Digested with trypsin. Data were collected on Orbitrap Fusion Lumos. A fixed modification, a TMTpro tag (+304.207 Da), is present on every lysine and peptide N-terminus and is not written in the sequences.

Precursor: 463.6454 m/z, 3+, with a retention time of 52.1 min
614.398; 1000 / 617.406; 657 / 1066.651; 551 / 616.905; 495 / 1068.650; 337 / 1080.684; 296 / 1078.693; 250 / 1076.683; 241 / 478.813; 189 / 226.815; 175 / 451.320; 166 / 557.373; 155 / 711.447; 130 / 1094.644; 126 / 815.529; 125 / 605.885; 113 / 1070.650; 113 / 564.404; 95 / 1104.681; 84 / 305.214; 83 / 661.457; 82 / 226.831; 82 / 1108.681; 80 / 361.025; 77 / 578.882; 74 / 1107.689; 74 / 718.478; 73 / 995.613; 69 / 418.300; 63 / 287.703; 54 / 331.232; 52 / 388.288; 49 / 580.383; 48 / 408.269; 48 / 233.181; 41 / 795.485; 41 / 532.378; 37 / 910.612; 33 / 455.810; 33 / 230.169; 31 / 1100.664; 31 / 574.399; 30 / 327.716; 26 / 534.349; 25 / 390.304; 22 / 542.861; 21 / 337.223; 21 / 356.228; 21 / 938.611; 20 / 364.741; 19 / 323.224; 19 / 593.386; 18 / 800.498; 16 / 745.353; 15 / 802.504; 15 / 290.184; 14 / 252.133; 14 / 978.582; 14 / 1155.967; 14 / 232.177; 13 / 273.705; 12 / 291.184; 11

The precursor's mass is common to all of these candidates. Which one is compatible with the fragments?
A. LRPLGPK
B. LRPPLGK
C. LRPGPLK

C, peptide LRPGPLK.

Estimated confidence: 99%
Identified fragments: {"b(2) 2+": 287.703, "cleaved tag": 305.214, "b(3)-NH3 2+": 327.716, "y(3) 2+": 331.232, "b(4)-NH3 2+": 356.228, "b(4) 2+": 364.741, "a(1)": 390.304, "y(5) 2+": 408.269, "b(1)": 418.300, "y(1)": 451.320, "b(2)-NH3": 557.373, "y(2)": 564.404, "b(2)": 574.399, "y(3)": 661.457, "b(4)-NH3": 711.447, "y(4)": 718.478, "y(5)": 815.529, "a(6)": 910.612, "b(6)": 938.611}